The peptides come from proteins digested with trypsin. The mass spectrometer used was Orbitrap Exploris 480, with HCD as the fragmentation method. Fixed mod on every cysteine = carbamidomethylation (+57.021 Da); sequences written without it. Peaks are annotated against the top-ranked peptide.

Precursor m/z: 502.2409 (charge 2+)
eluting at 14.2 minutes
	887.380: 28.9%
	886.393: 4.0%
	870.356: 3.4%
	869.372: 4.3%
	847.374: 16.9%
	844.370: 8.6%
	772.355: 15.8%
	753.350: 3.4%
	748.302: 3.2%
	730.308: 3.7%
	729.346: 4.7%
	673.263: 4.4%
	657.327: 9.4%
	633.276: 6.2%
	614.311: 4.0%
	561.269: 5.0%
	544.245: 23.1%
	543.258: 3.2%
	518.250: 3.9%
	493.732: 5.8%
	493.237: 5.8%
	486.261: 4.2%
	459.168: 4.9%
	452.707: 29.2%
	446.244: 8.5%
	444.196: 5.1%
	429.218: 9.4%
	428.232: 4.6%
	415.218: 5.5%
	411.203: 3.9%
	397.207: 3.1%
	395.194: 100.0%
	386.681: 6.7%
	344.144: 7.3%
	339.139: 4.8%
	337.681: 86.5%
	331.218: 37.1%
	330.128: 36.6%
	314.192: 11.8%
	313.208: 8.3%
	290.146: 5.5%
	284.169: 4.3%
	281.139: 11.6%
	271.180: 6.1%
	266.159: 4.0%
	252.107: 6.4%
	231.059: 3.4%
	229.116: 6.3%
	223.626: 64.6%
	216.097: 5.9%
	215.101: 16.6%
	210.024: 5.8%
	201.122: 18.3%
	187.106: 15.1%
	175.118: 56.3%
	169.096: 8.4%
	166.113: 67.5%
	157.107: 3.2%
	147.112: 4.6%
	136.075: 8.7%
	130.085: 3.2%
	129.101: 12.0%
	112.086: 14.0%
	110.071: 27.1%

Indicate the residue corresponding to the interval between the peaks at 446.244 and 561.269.
Observed difference: 115.025. Matching residue: aspartate (D). Residue mass: 115.027.

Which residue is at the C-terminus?
Arginine (R).

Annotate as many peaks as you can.
112.086,immonium R-NH3
157.107,y1-H2O
175.118,y1
187.106,a2
201.122,int DI-CO
215.101,b2
229.116,int DI
231.059,int DD
281.139,y4²⁺
313.208,y2-H2O
314.192,y2-NH3
330.128,b3
331.218,y2
337.681,y5²⁺
344.144,int DDI
386.681,y6-NH3²⁺
395.194,y6²⁺
428.232,y3-H2O
429.218,y3-NH3
444.196,y7-NH3²⁺
446.244,y3
452.707,y7²⁺
459.168,int DDID
493.237,p-H2O²⁺
493.732,p-NH3²⁺
543.258,y4-H2O
544.245,y4-NH3
561.269,y4
657.327,y5-NH3
673.263,b6
772.355,y6-NH3
886.393,y7-H2O
887.380,y7-NH3

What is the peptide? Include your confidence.
1) VDDIDDRR | 0.99

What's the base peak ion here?
The peak at m/z 395.194 is y6²⁺: the last 6 residues (DIDDRR), charge 2+.